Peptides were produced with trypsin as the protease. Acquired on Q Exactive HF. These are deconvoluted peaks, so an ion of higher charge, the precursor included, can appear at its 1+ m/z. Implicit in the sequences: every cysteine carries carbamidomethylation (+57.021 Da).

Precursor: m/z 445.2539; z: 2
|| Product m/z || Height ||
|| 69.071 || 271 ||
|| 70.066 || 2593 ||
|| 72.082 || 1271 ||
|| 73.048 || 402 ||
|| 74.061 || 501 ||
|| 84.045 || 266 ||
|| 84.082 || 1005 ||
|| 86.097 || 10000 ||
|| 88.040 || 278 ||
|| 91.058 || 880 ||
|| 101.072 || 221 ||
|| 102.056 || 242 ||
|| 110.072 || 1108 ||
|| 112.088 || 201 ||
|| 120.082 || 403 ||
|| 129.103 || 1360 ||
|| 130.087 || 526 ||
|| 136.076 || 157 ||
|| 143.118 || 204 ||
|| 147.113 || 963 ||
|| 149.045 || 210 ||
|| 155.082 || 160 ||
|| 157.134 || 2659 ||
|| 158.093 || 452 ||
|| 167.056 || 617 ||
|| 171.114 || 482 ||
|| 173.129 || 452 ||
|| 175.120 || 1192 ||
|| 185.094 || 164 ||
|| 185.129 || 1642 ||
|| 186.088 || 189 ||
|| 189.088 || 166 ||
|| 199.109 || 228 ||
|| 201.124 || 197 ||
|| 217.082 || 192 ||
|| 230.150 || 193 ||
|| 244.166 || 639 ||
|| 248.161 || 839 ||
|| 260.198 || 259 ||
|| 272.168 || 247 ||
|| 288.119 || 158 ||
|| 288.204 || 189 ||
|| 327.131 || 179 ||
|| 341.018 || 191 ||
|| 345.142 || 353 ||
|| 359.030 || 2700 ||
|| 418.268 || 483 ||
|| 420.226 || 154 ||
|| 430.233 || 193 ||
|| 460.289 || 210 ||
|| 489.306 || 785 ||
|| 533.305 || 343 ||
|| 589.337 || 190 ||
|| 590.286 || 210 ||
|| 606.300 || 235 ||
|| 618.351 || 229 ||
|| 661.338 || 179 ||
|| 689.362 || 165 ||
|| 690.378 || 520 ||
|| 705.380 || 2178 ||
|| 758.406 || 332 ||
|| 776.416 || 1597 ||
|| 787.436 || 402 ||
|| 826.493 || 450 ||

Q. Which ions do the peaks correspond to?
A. y1 at 147.113, y2 at 248.161, y4 at 418.268, y5 at 489.306, y6 at 618.351, y7 at 705.380, y8 at 776.416, b2 at 185.129, y1-H2O at 129.103, y1-NH3 at 130.087, y2-H2O at 230.150, y4-NH3^2 at 201.124, y8-H2O at 758.406, a2 at 157.134, a3 at 244.166, int. GL-CO at 143.118, int. GL at 171.114, int. SE-CO at 189.088, int. SE at 217.082, int. ASE at 288.119, int. SEAG at 345.142, immonium T at 74.061, immonium E-H2O at 84.045, immonium K-NH3 at 84.082, immonium L/I at 86.097, immonium E at 102.056

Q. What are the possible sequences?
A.
  IASEAGLTK, 0.99

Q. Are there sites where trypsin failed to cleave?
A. Missed sites: 0.

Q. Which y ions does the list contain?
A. y1, y2, y4, y5, y6, y7 and y8.